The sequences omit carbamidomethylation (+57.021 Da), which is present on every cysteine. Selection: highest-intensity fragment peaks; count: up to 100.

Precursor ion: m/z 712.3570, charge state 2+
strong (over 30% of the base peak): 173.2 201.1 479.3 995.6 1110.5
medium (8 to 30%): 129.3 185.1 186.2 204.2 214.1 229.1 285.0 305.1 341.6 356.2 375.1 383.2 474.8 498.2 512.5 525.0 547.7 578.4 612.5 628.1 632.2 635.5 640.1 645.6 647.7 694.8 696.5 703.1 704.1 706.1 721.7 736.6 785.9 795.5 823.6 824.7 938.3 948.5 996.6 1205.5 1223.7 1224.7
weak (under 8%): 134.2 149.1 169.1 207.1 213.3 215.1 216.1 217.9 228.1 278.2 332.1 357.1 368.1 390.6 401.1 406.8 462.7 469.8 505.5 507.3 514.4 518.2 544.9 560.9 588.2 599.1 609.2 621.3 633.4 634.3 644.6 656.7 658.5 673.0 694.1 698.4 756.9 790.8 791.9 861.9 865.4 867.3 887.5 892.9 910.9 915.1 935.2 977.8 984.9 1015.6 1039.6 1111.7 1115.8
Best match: TVIDGDSTGVFQGK
Confidence: very strong, 99%
Modifications: none; Bond coverage: 11 of 13; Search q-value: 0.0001; Measured neutral mass: 1422.699 Da; Order not shown by the fragments: T1-V2, G13-K14
Peak identities:
- y2 +GK, 204.2
- y3 +Q, 332.1
- y4 +F, 479.3
- y5 +V, 578.4
- y6 +G, 635.5
- y7 +T, 736.6
- y8 +S, 823.6
- y9 +D, 938.3
- y9++, 469.8
- y10 +G, 995.6
- y11 +D, 1110.5
- y12 +I, 1223.7
- y12++, 612.5
- b2 +TV, 201.1
- y1-H2O, 129.3
- y12-H2O, 1205.5
- a2, 173.2
- y8 iso1, 824.7
- y10 iso1, 996.6
- y12 iso1, 1224.7

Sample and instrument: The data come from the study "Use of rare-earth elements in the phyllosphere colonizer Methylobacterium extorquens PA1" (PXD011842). Organism of origin: Methylorubrum extorquens PA1. Recorded for this sample: strain: PA1; material: bacterial cells; setting: in planta (Arabidopsis thaliana phyllosphere). Protease used: trypsin. Peptides were fragmented with HCD and the spectra were recorded on Orbitrap Fusion. Fragment m/z values are accurate only to about 0.5.